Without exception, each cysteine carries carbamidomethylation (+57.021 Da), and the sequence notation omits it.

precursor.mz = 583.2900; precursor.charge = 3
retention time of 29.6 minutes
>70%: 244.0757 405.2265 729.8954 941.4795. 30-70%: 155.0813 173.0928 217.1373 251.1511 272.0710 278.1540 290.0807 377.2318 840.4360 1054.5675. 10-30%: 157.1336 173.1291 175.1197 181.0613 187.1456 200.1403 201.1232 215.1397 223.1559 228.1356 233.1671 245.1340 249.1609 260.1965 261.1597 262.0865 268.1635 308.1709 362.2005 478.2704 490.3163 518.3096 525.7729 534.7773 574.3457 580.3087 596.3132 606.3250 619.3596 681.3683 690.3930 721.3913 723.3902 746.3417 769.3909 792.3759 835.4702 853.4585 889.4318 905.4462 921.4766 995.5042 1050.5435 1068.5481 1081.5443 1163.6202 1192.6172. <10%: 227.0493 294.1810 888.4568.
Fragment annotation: 278.1540 y2 +MK | 478.2704 y4 +SI | 606.3250 y5 +Q | 769.3909 y6 +Y | 840.4360 y7 +A | 941.4795 y8 +T | 1054.5675 y9 +I | 596.3132 y10 2+ +H | 681.3683 y12 2+ +GL | 729.8954 y13 2+ +P | 290.0807 b2 +EC | 272.0710 b2-H2O | 792.3759 b14-H2O 2+ | 262.0865 a2 | 308.1709 internal GLH | 405.2265 internal PGLH | 518.3096 internal PGLHI | 619.3596 internal PGLHIT
Candidate: ECPGLHITAYQSIMK
Confidence: 99%
Other possibilities: n/a
Mass error: +2.8 ppm; Backbone bonds with an ion: 10 of 14; Observed mass: 1746.848 Da; Order taken from the database: E1-C2, G4-L5, S12-I13, M14-K15

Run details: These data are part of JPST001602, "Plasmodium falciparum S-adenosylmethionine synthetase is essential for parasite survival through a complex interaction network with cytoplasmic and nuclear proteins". Sample details: organism: Plasmodium falciparum; strain: NF54; extract: streptavidin pull-down of biotinylated proteins; method: nanoLC-MS/MS Orbitrap Exploris 480 DDA positive mode. Proteins were subjected to digestion with trypsin. Fragmented by HCD.